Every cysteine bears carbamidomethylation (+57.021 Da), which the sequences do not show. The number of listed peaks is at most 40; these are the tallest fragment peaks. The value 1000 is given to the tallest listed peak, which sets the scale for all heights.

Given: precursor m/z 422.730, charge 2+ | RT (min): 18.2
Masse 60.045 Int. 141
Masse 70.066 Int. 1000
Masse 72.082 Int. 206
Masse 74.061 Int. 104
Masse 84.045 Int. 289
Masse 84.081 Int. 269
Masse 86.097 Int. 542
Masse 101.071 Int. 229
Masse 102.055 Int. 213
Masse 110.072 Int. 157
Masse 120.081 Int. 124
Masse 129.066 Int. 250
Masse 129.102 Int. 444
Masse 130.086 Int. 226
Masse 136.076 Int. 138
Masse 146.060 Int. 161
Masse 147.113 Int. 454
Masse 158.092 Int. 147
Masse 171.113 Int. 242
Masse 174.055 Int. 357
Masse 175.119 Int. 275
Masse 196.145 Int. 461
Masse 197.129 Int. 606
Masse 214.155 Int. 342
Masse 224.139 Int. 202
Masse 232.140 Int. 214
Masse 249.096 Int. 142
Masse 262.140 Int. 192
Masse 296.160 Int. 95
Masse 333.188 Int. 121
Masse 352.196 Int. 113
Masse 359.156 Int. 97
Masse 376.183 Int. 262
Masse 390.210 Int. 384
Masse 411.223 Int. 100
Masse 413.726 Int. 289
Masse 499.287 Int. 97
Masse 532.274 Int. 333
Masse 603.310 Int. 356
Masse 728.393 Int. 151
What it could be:
* QIAGVNDK (confidence 99%)
Mods: none
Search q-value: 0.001
Protein match: J domain-containing protein (dnj-29, Q9U1V9)
Stretches of unproven order: Q1-I2, G4-V5
Interpreted peaks:
147.113	y1
262.140	y2
376.183	y3
532.274	y5
603.310	y6
129.102	y1-H2O
130.086	y1-NH3
359.156	y3-NH3
224.139	b2-H2O
296.160	b3-NH3
352.196	b4-H2O
101.071	a1
214.155	a2
413.726	precursor-H2O^2
72.082	V immonium
84.045	Q-NH3 immonium
84.081	K-NH3 immonium
86.097	L/I immonium

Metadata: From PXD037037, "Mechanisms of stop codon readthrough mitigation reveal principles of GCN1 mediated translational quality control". Organisms in this study: Caenorhabditis elegans and Homo sapiens. The peptides result from digestion with trypsin. How were the spectra acquired? On Q Exactive HF, using HCD.